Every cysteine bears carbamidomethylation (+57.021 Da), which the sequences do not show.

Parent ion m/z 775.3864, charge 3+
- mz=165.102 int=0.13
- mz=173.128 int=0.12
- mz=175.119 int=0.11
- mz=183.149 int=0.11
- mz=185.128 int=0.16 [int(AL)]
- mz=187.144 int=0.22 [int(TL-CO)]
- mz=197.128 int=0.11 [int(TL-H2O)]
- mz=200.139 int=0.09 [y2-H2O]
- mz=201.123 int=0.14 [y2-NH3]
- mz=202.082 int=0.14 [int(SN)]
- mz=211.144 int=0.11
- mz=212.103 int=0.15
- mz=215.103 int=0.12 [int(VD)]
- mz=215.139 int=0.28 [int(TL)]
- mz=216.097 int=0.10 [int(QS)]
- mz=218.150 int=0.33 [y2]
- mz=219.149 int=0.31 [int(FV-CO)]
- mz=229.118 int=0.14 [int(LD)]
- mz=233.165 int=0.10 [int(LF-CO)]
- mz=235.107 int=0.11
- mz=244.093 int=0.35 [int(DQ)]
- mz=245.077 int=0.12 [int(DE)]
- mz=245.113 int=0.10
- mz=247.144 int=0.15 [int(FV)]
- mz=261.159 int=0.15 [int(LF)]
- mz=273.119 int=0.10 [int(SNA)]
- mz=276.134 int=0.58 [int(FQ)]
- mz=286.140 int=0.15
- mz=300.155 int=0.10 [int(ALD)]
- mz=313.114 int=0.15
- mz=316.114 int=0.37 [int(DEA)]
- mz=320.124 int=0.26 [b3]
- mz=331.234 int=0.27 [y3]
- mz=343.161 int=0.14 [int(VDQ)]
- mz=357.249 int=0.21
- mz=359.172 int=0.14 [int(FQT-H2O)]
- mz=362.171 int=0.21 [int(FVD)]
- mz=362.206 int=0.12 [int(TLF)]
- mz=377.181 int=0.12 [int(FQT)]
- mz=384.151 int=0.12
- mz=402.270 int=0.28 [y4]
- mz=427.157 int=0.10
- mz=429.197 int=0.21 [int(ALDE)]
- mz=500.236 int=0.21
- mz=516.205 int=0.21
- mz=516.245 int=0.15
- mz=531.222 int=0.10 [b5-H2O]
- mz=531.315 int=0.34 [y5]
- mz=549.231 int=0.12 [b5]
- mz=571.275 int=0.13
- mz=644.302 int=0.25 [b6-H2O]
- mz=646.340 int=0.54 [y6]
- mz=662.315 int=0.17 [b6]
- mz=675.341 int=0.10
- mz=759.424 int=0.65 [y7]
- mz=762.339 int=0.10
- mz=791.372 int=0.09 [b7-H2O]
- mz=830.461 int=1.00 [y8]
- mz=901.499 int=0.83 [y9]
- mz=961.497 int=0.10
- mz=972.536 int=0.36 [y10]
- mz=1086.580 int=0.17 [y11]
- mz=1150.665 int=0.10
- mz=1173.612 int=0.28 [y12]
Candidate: GDFQTLFVDQSNAAALDEALAK - high
Elemental formula: C102H158N26O36
Theoretical neutral mass: 2323.1332 Da
Error: +1.8 ppm
Explained intensity: 80%
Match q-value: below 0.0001
Source protein: Cystathionine gamma-synthase (O-succinylhomoserin (Thiol)-lyase) (metB, B6EMM7)
Protein positions: 116-137
Organism: Aliivibrio salmonicida
Neutral mass: 2323.137 Da

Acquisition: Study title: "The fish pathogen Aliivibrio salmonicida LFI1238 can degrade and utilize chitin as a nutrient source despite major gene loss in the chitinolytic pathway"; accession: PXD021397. Sample species: Aliivibrio salmonicida LFI1238. The sample: strain: LFI1238; medium: minimal medium with 1% beta-chitin as sole carbon source; time: mid-exponential phase. The protein sample was treated with trypsin for digestion. The instrument in this experiment was Q Exactive; ions were fragmented by HCD.